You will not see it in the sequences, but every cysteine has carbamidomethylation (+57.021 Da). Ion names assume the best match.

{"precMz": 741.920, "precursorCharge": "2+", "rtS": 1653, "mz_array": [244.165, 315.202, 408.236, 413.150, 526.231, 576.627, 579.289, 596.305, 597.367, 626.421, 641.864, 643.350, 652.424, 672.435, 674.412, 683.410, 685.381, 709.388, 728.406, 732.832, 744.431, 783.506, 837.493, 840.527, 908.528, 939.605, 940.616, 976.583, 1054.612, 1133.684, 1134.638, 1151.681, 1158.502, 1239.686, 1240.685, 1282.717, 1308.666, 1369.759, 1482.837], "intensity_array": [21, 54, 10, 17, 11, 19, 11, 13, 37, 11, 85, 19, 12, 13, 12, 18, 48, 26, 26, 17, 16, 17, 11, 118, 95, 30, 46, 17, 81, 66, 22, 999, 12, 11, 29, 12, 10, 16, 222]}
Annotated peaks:
- 244.165: y2
- 315.202: y3
- 526.231: b5-H2O
- 596.305: internal PDVGLN
- 641.864: y12 2+
- 685.381: y13 2+
- 783.506: y7
- 840.527: y8
- 939.605: y9
- 1054.612: y10
- 1133.684: y11-H2O
- 1134.638: y11-NH3
- 1151.681: y11
- 1239.686: b12
- 1282.717: y12
- 1369.759: y13
- 1482.837: prec
Sequence: ISMPDVGLNLKAPK (confident, 99%)
Chemical formula: C66H115N17O19S | Theoretical neutral mass: 1481.8276 Da | Share of listed intensity explained: 79% | Bonds covered: 9 of 13 | Source protein: Neuroblast differentiation-associated protein AHNAK (AHNAK, Q09666)

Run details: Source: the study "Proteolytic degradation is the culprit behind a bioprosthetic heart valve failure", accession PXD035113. The sample material stems from Homo sapiens. Proteolysis: trypsin. Which instrument? maXis.